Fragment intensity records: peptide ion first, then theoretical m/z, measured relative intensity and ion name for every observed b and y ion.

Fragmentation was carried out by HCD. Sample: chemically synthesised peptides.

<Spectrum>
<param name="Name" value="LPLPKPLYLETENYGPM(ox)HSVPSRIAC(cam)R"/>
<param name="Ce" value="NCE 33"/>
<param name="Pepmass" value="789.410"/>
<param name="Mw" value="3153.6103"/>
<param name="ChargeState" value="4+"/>
<mz>175.119 211.144 324.228 394.877 406.187 421.281 430.232 461.792 476.240 479.766 495.247 518.334 519.271 523.282 549.376 549.601 587.615 591.812 664.312 665.329 713.856 742.366 759.513 762.404 823.898 827.423 859.457 880.920 922.576 945.441 995.965 1035.660 1045.557 1060.486 1117.028 1164.703 1198.560 1303.628</mz>
<I>31 100 17 3 6 3 11 4 9 7 15 4 5 25 8 6 2 40 5 7 24 50 5 2 20 20 11 25 15 9 15 6 3 10 3 6 5 7</I>
<ann>"y1+" "b2+" "b3+" "y10+++" "y3+" "b4+" "y7++" "b8++" "y12+++" "y8++" "y13+++" "b9++" "y4+" "y9++" "b5+" "y14+++" "y15+++" "y10++" "y17+++" "y11++" "y12++" "y13++" "b7+" "y6+" "y14++" "b22+++" "y7+" "y15++" "b8+" "y16++" "y17++" "b9+" "y9+" "y18++" "y19++" "b10+" "y20++" "y22++"</ann>
</Spectrum>

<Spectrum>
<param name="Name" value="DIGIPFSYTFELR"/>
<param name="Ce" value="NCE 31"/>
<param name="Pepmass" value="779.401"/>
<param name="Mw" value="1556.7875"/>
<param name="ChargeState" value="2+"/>
<mz>175.119 229.118 286.140 288.203 399.224 564.314 580.293 665.362 828.425 915.457 1062.526 1141.556 1159.578 1329.684</mz>
<I>2 20 50 4 3 2 10 3 4 13 7 2 100 4</I>
<ann>"y1+" "b2+" "b3+" "y2+" "b4+" "y4+" "y9++" "y5+" "y6+" "y7+" "y8+" "b10+" "y9+" "y11+"</ann>
</Spectrum>

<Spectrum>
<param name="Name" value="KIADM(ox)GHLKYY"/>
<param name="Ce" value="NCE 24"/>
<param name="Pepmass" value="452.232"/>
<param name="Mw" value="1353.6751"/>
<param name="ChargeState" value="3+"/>
<mz>182.081 242.186 288.147 345.145 362.195 385.187 390.706 428.250 441.729 464.223 473.239 505.776 521.737 557.255 586.324 587.308 613.797 632.307 769.366 780.404 882.450 1042.466</mz>
<I>40 9 2 22 7 15 3 19 6 44 8 18 9 100 10 28 88 1 5 2 5 2</I>
<ann>"y1+" "b2+" "b5++" "y2+" "y5++" "b7++" "y6++" "b4+" "b8++" "y7++" "y3+" "b9++" "y8++" "y9++" "y4+" "b10++" "y10++" "b6+" "b7+" "y6+" "b8+" "y8+"</ann>
</Spectrum>